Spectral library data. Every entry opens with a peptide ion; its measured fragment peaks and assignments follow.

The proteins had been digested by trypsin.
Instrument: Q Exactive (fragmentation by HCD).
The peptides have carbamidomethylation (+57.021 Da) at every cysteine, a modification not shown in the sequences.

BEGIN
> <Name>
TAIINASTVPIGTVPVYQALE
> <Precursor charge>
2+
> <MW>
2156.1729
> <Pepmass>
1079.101
m/z;Intensity;ion
148.0606;8;y1
169.1338;8;int VP-CO
175.1192;8;
185.1287;7;int AI
197.1286;14;int VP
261.1436;8;y2
268.1658;6;b3-H2O
286.1762;20;b3
292.1294;16;int YQ
351.2029;8;
355.1976;7;int GTVP
360.1921;13;int PVY
363.1664;17;int YQA
399.2623;7;b4
442.2285;7;y4-H2O
450.2722;12;
455.2255;8;
460.2429;12;y4
468.2822;24;int PIGTV
471.2574;10;
476.2504;7;int YQAL
488.2509;35;int PVYQ
531.2932;6;
559.2877;44;int PVYQA
566.3323;11;b6-H2O
567.3161;12;b6-NH3
584.3408;30;b6
623.3040;12;y5
627.3058;7;
644.3770;6;
653.3619;6;b7-H2O
654.3540;6;
664.4052;12;
671.3743;7;b7
672.3727;40;int PVYQAL
719.3786;7;
722.3833;9;
723.3727;10;
736.4002;29;
740.3939;20;
754.4102;17;b8-H2O
758.4088;10;
766.4465;7;
772.4261;8;b8
809.4573;9;
819.4250;100;y7
827.4686;12;
835.4681;25;
836.4584;26;
853.4780;55;b9-H2O
871.4883;23;b9
911.5043;6;
918.4951;10;y8
937.5182;7;
955.5273;15;
1008.5536;11;
1026.5645;25;
1076.5618;8;y10
1121.6459;7;
1139.6354;17;
1140.0786;9;
1268.6899;8;y12-H2O
1286.7000;100;y12
1320.7563;6;b14-H2O
END
Posterior probability: 0.99

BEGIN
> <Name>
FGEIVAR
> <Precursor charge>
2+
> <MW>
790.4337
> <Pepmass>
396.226
m/z;Intensity;ion
60.0454;1;
63.2232;10;
63.2265;2;
70.0660;28;
71.5972;2;
72.0816;13;imm. V
74.0609;3;
84.0451;4;imm. E-H2O
84.0815;4;
86.0971;54;imm. L/I
87.0558;1;
88.0400;1;
96.7709;2;
96.7773;1;
101.0715;3;
102.0555;8;imm. E
110.0716;3;
120.0811;100;imm. F
129.0663;2;
129.1022;5;
131.0817;3;
132.0809;1;
136.0756;2;
143.1178;2;
147.1130;2;
157.1339;3;
158.0923;3;y1-NH3
159.0770;2;int GE-CO
173.1287;6;
175.1191;15;y1
177.1023;11;a2
181.0974;3;
183.1494;4;
187.0716;2;int GE
197.1284;2;
199.1804;2;
201.1233;4;
205.0972;20;b2
211.1443;2;
212.1030;1;
213.1595;1;int IV
215.1389;2;int EI-CO
225.6393;2;
229.1295;2;y2-NH3
243.1334;2;int EI
246.1564;8;y2
268.1290;2;
300.1554;3;int GEI
334.1394;7;b3
345.2242;15;y3
392.2323;1;
440.2574;4;
458.3080;20;y4
468.7649;3;
474.7652;2;
483.7716;36;
489.2738;3;
550.2844;2;
569.3409;2;y5-H2O
587.3506;14;y5
626.3580;2;y6-H2O
644.3716;31;y6
699.4117;1;
END
Posterior probability: 0.99